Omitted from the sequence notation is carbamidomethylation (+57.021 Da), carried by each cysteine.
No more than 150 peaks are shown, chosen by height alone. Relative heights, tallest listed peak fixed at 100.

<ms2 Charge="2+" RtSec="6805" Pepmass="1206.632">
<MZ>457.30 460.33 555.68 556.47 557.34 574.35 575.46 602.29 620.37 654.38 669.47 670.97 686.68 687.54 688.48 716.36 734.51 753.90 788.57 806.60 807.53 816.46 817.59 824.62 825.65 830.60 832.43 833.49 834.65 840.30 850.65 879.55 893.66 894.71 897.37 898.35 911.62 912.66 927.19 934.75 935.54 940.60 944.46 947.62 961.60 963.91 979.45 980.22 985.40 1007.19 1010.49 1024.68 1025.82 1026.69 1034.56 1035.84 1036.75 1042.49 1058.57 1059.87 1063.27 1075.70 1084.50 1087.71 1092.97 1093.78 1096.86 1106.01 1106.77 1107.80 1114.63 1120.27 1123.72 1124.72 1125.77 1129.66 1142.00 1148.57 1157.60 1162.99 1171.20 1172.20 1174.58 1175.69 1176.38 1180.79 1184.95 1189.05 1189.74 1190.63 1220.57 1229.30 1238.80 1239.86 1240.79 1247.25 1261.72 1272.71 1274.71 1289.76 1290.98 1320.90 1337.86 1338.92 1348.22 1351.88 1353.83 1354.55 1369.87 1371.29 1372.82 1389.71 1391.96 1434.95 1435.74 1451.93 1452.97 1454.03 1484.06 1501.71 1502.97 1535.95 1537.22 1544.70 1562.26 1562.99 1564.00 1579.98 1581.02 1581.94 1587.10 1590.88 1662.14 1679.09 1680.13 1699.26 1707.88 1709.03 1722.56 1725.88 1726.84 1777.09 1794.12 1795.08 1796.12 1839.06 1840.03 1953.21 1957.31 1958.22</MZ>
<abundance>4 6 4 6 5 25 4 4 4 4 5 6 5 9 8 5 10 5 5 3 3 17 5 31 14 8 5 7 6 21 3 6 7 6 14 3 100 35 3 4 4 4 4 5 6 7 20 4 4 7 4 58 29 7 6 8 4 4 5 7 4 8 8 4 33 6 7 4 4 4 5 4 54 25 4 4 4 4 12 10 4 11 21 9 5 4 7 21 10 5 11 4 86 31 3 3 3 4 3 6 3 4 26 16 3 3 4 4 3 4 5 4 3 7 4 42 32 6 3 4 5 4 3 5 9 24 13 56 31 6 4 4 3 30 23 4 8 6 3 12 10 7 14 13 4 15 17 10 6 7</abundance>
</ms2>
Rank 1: VENLYDVQNVDVISHINTALR
Conf.: very high, 99%
Mods: none; Intensity explained: 70%; Bond coverage: 16 of 20; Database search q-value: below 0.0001; Source protein: Protein translocase subunit SecA 1 (secA1, A6QF62); Residues: 281-301; Protein's organism: Staphylococcus aureus; Order not fixed by the main ion series: V1-E2, T18-R21
Ions assigned:
  911.62 y8
  1238.80 y11
  1024.68 y9
  1579.98 y14
  1123.72 y10
  1451.93 y13
  912.66 y8 iso1
  1092.97 y19^2
  1452.97 y13 iso1
  824.62 y7
  1581.02 y14 iso1
  1239.86 y11 iso1
  1679.09 y15
  1025.82 y9 iso1
  1337.86 y12
  574.35 y5
  1124.72 y10 iso1
  1562.99 y14-NH3
  1680.13 y15 iso1
  840.30 y15^2
  1174.58 b10
  979.45 y17^2
  1840.03 b16 iso1
  816.46 b7-NH3
  1338.92 y12 iso1
  1839.06 b16
  1794.12 y16
  825.65 y7 iso1
  1795.08 y16 iso1
  1564.00 y14-NH3 iso1
  1157.60 b10-NH3
  1725.88 b15
  1953.21 b17
  1726.84 b15 iso1
  734.51 b6
  1175.69 b10 iso1
  687.54 y6
  1075.70 b9
  1035.84 y18^2
  1707.88 b15-H2O
  1777.09 y16-NH3
  893.66 y8-H2O
  1434.95 y13-NH3
  833.49 b7
  460.33 y4
  1289.76 b11
  961.60 b8
  556.47 y5-H2O
  716.36 b6-H2O
  1058.57 b9-NH3
  817.59 b7-NH3 iso1
  575.46 y5 iso1
  944.46 b8-NH3
  602.29 b5-NH3
  1320.90 y12-NH3
  1272.71 b11-NH3
  807.53 y7-NH3
  1261.72 a11
  806.60 y7-H2O

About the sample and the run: The biological material was derived from Staphylococcus aureus subsp. aureus str. Newman. Sample details: strain: Newman; material: cells; medium: chemically defined medium without methionine; treatment: methionine addition after methionine deprivation; dose: 10 mM methionine; time: 240 min after methionine addition; method: Orbitrap Elite, label-free. The protein sample was treated with trypsin for digestion. MS2 fragmentation method: CID. Fragment masses are of low resolution, good to about 0.5 m/z.